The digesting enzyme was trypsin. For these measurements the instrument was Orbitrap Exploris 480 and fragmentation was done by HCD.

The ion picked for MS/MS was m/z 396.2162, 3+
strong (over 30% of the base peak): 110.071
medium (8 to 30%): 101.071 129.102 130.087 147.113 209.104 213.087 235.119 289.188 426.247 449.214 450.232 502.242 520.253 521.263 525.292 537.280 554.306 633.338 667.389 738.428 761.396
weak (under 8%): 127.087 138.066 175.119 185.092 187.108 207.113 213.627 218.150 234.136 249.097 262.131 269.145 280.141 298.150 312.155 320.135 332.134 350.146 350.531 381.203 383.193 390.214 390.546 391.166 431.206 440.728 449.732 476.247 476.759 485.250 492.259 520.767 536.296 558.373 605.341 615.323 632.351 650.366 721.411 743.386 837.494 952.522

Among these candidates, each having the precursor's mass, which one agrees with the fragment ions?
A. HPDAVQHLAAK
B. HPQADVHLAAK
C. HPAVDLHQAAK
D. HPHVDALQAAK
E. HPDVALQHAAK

(E)

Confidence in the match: very strong
Fragment assignments: imm. Q = 101.071, imm. H = 110.071, y1-H2O = 129.102, y1-NH3 = 130.087, y1 = 147.113, int PD-CO = 185.092, int HA = 209.104, int PD = 213.087, y4 2+ = 213.627, y2 = 218.150, b2 = 235.119, y5-NH3 2+ = 269.145, int HAA = 280.141, y3 = 289.188, int PDV = 312.155, b3-H2O = 332.134, b3 = 350.146, y10 3+ = 350.531, b7 2+ = 381.203, int PDVA = 383.193, precursor-H2O 3+ = 390.214, precursor-H2O 3+ isotope = 390.546, y4 = 426.247, b4-H2O = 431.206, b8-H2O 2+ = 440.728, b4 = 449.214, b8 2+ = 449.732, b9-H2O 2+ = 476.247, b9 2+ = 485.250, a5 = 492.259, b5-H2O = 502.242, b5 = 520.253, b10 2+ = 520.767, y10 2+ = 525.292, y5-NH3 = 537.280, y5 = 554.306, a6 = 605.341, b6-H2O = 615.323, b6 = 633.338, y6-NH3 = 650.366, y6 = 667.389, y7 = 738.428, b7-H2O = 743.386, b7 = 761.396, y8 = 837.494, y9 = 952.522